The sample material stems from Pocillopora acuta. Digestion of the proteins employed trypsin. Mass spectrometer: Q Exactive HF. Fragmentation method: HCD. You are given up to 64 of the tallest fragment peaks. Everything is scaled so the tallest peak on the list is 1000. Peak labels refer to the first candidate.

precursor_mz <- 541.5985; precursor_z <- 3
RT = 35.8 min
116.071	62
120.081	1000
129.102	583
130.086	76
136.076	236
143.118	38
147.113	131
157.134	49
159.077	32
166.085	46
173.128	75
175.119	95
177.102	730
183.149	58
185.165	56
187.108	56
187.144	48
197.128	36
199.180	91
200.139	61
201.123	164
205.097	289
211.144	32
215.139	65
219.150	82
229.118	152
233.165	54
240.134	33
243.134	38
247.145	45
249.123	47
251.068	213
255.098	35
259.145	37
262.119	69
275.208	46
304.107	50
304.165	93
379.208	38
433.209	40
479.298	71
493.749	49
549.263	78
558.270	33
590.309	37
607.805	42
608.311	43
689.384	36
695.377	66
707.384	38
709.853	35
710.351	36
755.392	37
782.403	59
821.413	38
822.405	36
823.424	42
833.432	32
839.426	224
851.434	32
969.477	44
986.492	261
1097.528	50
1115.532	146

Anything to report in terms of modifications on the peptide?
No, none.

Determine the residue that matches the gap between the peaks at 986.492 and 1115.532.
Here the gap is 129.040, a match for glutamate (E) with its residue mass of 129.043.

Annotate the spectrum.
* 147.113 = y(1) +K
* 275.208 = y(2) +K
* 479.298 = y(4) +GF
* 695.377 = y(6) +SE
* 782.403 = y(7) +S
* 839.426 = y(8) +G
* 986.492 = y(9) +F
* 493.749 = y(9)^2
* 1115.532 = y(10) +E
* 558.270 = y(10)^2
* 607.805 = y(11)^2 +V
* 709.853 = y(13)^2 +GF
* 205.097 = b(2) +GF
* 262.119 = b(3) +G
* 129.102 = y(1)-H2O
* 130.086 = y(1)-NH3
* 821.413 = y(8)-H2O
* 822.405 = y(8)-NH3
* 969.477 = y(9)-NH3
* 1097.528 = y(10)-H2O
* 549.263 = y(10)-H2O^2
* 177.102 = a(2)
* 201.123 = int. VE-CO
* 219.150 = int. FV-CO
* 229.118 = int. VE
* 247.145 = int. FV
* 304.165 = int. GFV
* 433.209 = int. GFVE
* 120.081 = imm(F)
* 608.311 = y(11)^2 13C
* 710.351 = y(13)^2 13C

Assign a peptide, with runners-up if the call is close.
GFGFVEFGSSEGFKK
How sure: 99%
Other candidates: none in contention

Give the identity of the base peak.
Assignment for m/z 120.081: imm(F), i.e. the immonium ion of phenylalanine.